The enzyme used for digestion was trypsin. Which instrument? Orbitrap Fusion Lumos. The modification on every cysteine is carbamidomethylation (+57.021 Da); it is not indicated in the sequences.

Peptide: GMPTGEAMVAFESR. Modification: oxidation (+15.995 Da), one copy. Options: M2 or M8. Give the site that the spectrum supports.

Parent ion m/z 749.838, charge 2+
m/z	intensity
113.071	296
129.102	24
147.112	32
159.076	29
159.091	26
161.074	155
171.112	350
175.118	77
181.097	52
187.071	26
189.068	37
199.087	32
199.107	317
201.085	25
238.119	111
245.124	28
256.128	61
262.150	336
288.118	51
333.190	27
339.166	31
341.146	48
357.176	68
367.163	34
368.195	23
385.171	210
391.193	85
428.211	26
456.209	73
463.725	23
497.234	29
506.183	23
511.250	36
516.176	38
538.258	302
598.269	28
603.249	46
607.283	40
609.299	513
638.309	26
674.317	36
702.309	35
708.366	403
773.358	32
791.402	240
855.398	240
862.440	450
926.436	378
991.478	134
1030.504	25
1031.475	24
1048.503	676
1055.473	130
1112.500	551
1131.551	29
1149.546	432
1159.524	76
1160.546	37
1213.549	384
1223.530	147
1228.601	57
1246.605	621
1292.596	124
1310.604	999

The signal assigned to y10 at 1112.500, y11 at 1213.549 and y12 at 1310.604 is compatible with M8 and not with M2. Position of the modification: M8. Written out: GMPTGEAM[Oxidation]VAFESR.

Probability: 0.99
Ions assigned: 159.076 internal TG, 161.074 a2, 171.112 internal VA, 175.118 y1, 181.097 internal PT-H2O, 187.071 internal GE, 189.068 b2, 199.107 internal PT, 201.085 internal EA, 238.119 internal PTG-H2O, 245.124 y2-NH3, 256.128 internal PTG, 262.150 y2, 288.118 internal TGE, 385.171 internal PTGE, 391.193 y3, 428.211 y7++, 456.209 internal PTGEA, 463.725 y8++, 538.258 y4, 598.269 y11-H2O++, 607.283 y11++, 609.299 y5, 708.366 y6, 791.402 y7-CH4SO, 855.398 y7, 862.440 y8-CH4SO, 926.436 y8, 991.478 y9-CH4SO, 1048.503 y10-CH4SO, 1055.473 y9, 1112.500 y10, 1149.546 y11-CH4SO, 1213.549 y11, 1246.605 y12-CH4SO, 1292.596 y12-H2O, 1310.604 y12